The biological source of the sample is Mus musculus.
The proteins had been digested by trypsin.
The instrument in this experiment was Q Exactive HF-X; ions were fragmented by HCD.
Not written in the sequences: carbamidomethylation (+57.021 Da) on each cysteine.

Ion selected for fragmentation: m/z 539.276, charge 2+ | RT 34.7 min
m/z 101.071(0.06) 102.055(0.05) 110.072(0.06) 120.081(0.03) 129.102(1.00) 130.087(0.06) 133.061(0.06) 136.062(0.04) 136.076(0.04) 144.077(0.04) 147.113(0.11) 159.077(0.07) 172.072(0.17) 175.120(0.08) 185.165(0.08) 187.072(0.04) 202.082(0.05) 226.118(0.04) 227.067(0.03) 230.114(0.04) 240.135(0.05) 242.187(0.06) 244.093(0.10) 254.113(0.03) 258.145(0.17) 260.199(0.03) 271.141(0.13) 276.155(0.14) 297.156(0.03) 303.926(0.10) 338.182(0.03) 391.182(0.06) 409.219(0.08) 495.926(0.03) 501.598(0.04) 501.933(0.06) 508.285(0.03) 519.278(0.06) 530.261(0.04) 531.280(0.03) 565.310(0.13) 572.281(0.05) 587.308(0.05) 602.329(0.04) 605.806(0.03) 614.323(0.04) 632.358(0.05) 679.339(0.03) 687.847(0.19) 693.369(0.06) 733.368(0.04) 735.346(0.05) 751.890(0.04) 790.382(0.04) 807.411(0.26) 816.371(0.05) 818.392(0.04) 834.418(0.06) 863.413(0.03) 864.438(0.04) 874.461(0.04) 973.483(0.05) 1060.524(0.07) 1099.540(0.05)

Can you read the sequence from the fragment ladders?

A precursor at m/z 539.276 with charge 2+ means a neutral mass of 1076.537 Da.

y ladder, read from the C-terminal end, beginning with water plus a proton (19.018):
y1 175.120: +156.102 = R
y2 338.182: +163.062 = Y
y3 409.219: +71.037 = A
y4 508.285: +99.066 = V
y5 565.310: +57.025 = G
y6 693.369: +128.059 = Q
y7 807.411: +114.042 = N
What remains between the final y ion and the whole peptide (MH+)? 270.13 = a gap that fits N + R (order open)

b ladder, read from the N-terminal end, beginning with a proton (1.007):
b2 172.072: +171.065 = a gap that fits G + N (order open)
b3 271.141: +99.069 = V

The steps fix (171.065 Da)VNQGVAYR, where a mass stands for residues that they leave open.

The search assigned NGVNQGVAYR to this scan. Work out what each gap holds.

NG weighs 171.064, for the gap of 171.065.
Peptide mass: 1076.536 Da (calculated).

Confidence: 99%
Fragment matches: 101.071 imm. Q, 136.076 imm. Y, 144.077 a2, 172.072 b2, 175.120 y1, 254.113 b3-NH3, 271.141 b3, 338.182 y2, 409.219 y3, 508.285 y4, 565.310 y5, 693.369 y6, 790.382 y7-NH3, 807.411 y7
Further peaks fit a co-eluting peptide: LKGGSLGENQIKDEK, 3+, precursor 539.29. Ions: 147.113 y1, 242.187 b2, 276.155 y2, 391.182 y3, 519.278 y4, 632.358 y5, 874.461 y7, 1060.524 y9